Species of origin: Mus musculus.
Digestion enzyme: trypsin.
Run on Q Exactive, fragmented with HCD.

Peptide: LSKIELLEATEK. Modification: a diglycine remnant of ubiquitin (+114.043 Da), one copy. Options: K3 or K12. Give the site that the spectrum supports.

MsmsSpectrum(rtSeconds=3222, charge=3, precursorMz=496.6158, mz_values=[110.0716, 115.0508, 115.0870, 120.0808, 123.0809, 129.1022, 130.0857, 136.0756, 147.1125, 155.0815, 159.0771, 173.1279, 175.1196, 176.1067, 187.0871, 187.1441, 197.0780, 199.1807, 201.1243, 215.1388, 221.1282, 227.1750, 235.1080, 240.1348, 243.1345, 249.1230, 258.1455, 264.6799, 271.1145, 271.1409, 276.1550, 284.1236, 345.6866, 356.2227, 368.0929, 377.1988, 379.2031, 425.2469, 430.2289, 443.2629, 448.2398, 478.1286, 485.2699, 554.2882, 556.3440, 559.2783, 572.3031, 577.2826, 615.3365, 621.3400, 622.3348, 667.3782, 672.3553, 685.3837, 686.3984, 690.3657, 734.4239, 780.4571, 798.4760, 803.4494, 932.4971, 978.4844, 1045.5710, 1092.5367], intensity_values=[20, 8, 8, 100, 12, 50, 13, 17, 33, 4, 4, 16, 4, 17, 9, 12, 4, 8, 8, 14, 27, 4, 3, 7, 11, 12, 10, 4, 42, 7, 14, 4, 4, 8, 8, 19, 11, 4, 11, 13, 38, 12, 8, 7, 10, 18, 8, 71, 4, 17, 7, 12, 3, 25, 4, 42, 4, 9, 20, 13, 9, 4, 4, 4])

A modification at K3 accounts for y4 at 448.2398, y5 at 577.2826 and y6 at 690.3657, whereas one at K12 does not. The modification sits at K3, so the peptide is LSK[GG]IELLEATEK.

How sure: 99%
Assigned peaks:
- 129.1022: y1-H2O
- 130.0857: y1-NH3
- 147.1125: y1
- 173.1279: a2
- 199.1807: int LL-CO
- 201.1243: b2
- 215.1388: int IE-CO
- 227.1750: int LL
- 243.1345: int IE
- 258.1455: y2-H2O
- 276.1550: y2
- 345.6866: y6++
- 377.1988: y3
- 425.2469: b3-H2O
- 430.2289: y4-H2O
- 443.2629: b3
- 448.2398: y4
- 485.2699: int K[GG]IE
- 556.3440: b4
- 572.3031: int SK[GG]IE
- 577.2826: y5
- 667.3782: b5-H2O
- 672.3553: y6-H2O
- 685.3837: b5
- 690.3657: y6
- 780.4571: b6-H2O
- 798.4760: b6
- 803.4494: y7
- 932.4971: y8
- 1045.5710: y9